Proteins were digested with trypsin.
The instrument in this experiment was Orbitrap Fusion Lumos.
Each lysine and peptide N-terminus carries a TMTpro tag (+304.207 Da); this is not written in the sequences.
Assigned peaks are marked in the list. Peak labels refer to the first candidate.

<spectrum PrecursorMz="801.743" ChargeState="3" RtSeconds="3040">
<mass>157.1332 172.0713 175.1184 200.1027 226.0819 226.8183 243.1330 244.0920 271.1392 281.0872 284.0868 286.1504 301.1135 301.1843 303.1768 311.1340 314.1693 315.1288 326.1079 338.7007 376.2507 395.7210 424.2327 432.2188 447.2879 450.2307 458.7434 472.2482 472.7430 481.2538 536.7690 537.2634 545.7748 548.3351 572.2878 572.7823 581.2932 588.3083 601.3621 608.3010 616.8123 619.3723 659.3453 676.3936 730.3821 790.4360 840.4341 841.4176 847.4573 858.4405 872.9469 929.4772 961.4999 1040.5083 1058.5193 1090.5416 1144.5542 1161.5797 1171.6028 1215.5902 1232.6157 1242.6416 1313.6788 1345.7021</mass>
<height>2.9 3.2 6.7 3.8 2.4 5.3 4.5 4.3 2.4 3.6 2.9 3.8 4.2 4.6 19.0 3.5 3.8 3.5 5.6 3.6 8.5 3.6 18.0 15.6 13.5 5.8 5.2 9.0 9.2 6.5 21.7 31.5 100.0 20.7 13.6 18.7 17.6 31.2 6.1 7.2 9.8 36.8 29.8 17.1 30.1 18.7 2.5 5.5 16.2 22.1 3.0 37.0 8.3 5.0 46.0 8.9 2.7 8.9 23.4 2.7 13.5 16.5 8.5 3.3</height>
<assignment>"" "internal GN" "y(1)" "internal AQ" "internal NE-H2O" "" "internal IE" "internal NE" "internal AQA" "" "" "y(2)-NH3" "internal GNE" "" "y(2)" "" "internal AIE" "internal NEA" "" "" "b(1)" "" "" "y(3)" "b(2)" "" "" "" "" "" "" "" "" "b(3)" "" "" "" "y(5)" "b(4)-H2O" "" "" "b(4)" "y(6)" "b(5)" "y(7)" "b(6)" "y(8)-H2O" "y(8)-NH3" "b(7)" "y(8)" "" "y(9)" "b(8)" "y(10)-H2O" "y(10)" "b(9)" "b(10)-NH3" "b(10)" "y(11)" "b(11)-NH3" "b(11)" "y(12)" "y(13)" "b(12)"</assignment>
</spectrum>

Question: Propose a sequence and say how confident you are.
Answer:
  AATAGNGNEAAIEAQAAGVEQR (0.99)

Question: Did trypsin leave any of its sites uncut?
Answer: Count: 0.

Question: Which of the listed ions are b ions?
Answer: b1, b2, b3, b4, b5, b6, b7, b8, b9, b10, b11 and b12.